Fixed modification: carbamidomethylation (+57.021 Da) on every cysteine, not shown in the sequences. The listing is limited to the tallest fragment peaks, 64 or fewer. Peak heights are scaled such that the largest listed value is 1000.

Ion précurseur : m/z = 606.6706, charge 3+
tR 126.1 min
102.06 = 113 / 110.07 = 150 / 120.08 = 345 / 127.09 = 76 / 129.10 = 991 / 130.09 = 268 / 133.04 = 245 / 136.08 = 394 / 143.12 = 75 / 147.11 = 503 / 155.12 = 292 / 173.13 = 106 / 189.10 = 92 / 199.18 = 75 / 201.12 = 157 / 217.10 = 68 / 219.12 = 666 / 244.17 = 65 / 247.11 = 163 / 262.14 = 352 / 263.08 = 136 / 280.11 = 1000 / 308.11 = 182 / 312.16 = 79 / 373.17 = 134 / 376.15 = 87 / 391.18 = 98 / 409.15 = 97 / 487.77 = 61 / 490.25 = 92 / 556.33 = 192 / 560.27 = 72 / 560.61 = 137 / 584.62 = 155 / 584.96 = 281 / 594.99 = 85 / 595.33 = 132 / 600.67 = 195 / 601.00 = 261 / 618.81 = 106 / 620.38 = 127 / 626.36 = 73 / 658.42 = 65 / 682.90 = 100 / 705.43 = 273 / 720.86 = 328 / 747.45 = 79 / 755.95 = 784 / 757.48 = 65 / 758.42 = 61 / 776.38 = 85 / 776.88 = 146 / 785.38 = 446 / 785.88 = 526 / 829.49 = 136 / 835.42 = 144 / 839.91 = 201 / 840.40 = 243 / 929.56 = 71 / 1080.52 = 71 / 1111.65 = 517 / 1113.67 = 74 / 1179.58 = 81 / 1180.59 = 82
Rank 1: CFTGLKPEQVERLIK - secure
Modifications: only the fixed ones | Precursor mass error: +1.7 ppm | Matched intensity: 47% | Source protein: Aspartate aminotransferase, mitochondrial (GOT2, P00505) | Location: 382-396 | Protein's organism: Homo sapiens | Precursor neutral mass: 1816.990 Da | Residues the ladder does not order: G4-L5, P7-V10, E11-I14
Peak labels: y1 +K at 147.11 | y5 at 658.42 | y9 at 1111.65 | y9++ at 556.33 | y10++ +K at 620.38 | y12++ +GL at 705.43 | y13++ +T at 755.95 | y14++ +F at 829.49 | b2 +CF at 308.11 | b3 +T at 409.15 | y1-H2O at 129.10 | y1-NH3 at 130.09 | y13-NH3++ at 747.45 | a1 at 133.04 | a2 at 280.11 | prec-H2O+++ at 600.67 | prec-NH3+++ at 601.00 | E immonium at 102.06 | F immonium at 120.08

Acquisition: Source organism: Homo sapiens. Sample conditions: method: Q Exactive, LC-MS/MS. Fragmentation = HCD.